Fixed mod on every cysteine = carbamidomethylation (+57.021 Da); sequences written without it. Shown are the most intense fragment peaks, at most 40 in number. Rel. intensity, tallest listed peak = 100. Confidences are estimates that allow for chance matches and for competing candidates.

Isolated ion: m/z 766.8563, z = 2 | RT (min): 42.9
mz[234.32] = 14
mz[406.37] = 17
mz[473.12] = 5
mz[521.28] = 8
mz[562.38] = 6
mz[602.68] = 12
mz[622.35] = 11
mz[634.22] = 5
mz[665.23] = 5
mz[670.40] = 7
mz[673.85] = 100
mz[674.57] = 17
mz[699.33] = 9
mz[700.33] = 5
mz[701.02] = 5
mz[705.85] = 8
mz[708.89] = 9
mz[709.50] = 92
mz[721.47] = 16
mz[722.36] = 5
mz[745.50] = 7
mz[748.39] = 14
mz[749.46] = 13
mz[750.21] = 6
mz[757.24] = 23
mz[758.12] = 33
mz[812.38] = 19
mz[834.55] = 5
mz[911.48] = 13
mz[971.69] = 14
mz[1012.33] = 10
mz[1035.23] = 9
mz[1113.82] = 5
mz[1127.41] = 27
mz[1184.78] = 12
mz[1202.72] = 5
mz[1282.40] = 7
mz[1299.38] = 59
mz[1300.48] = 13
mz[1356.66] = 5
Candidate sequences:
#1 DAPMFHIVTN(deam)GN(deam)SK | almost certain
PTMs: deamidation on N10 and deamidation on N12; Matched intensity: 74%; Cleavages seen: 10 of 13
Peak identities:
y(12)^2+ 673.85
y(13)^2+ 709.50
b(12) 1299.38
precursor-H2O^2+ 758.12
b(10) 1127.41
b(7) 812.38
y(4) 406.37
y(7) 721.47
y(2) 234.32
y(9) 971.69
b(8) 911.48
b(12) 13C 1300.48
b(11) 1184.78
y(6) 622.35
b(9) 1012.33
b(6) 699.33
y(5) 521.28
b(5) 562.38
b(6) 13C 700.33
y(7) 13C 722.36
y(8) 834.55

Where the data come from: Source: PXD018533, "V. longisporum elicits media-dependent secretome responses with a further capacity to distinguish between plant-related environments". Origin (species): Verticillium longisporum. Conditions of this sample: strain: Vl43; material: culture supernatant (exoproteome); medium: simulated xylem medium; time: 4 days in test medium after 4 days pre-culture. Digest: trypsin. Mass spectrometer LTQ Orbitrap Velos, fragmentation CID. Fragment m/z values are accurate only to about 0.5.